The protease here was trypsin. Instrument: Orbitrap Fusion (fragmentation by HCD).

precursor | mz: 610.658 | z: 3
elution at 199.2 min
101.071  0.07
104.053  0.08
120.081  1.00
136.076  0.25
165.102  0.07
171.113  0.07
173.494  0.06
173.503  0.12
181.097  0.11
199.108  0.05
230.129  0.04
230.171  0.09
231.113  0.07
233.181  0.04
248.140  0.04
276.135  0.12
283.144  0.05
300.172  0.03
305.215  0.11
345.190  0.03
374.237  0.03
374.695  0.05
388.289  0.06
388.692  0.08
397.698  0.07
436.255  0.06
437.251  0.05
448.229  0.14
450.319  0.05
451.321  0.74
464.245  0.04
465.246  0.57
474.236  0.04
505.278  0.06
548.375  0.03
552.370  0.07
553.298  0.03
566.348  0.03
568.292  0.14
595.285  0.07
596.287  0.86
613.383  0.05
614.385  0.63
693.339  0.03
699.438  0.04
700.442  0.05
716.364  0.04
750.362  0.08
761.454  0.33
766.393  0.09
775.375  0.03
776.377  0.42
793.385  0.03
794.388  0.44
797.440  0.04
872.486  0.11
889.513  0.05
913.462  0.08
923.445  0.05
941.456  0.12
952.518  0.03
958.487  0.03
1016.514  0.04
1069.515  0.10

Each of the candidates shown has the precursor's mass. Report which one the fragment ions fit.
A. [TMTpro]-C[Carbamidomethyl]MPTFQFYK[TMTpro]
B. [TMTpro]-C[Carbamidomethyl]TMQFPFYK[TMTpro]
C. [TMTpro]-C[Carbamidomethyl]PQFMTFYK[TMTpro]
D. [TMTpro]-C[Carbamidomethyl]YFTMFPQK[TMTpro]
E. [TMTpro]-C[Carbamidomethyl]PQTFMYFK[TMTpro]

A

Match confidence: 0.99
Peaks accounted for:
101.071 → imm Q
104.053 → imm M
120.081 → imm F
136.076 → imm Y
171.113 → int. PT-CO
181.097 → int. PT-H2O
199.108 → int. PT
248.140 → int. FQ-CO
276.135 → int. FQ
305.215 → tag ion
437.251 → a1
451.321 → y1
465.246 → b1
474.236 → int. PTFQ
568.292 → a2
596.287 → b2
614.385 → y2
693.339 → b3
761.454 → y3
766.393 → a4
776.377 → b4-H2O
794.388 → b4
872.486 → y4-NH3
889.513 → y4
913.462 → a5
923.445 → b5-H2O
941.456 → b5
1069.515 → b6